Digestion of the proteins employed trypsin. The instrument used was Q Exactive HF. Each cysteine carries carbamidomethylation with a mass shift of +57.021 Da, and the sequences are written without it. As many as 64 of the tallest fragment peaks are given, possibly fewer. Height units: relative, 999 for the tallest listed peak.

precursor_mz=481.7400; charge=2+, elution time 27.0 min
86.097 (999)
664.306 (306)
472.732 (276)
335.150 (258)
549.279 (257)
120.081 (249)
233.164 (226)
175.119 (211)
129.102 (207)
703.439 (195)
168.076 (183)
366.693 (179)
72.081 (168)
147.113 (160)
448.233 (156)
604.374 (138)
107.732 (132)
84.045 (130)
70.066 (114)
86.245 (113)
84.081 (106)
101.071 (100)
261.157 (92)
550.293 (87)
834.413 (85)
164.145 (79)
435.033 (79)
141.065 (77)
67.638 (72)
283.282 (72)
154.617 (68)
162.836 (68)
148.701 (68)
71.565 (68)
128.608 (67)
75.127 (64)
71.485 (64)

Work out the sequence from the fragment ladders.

Precursor (2+) at m/z 481.7400: neutral mass 961.465 Da.

The y series goes from the C-terminus, and its starting value is water plus a proton (19.018):
y1 175.119: +156.101 = R
y2 335.150: +160.031 = C(+57.02)
y3 448.233: +113.083 = L/I
y4 549.279: +101.046 = T
y5 664.306: +115.027 = D
y7 834.413: +170.107 = perhaps A + V, or G + L/I (order unknown)
Spacing between the final y ion and MH+: 128.06 = Q

So far the sequence reads Q[170.107]DTLCR, with masses in place of the unread parts. L stands for leucine or isoleucine, which have the same mass.

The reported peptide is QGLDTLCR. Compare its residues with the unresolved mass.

GL weighs 170.106, for the gap of 170.107.
Calculated mass 961.465 Da; observed 961.465 Da.

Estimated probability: 99%
What each peak is: 86.097: Imm-L/I, 664.306: y5, 472.732: p-H2O^2, 335.150: y2, 549.279: y4, 175.119: y1, 168.076: b2-H2O, 448.233: y3, 84.045: Imm-Q-NH3, 101.071: a1, 834.413: y7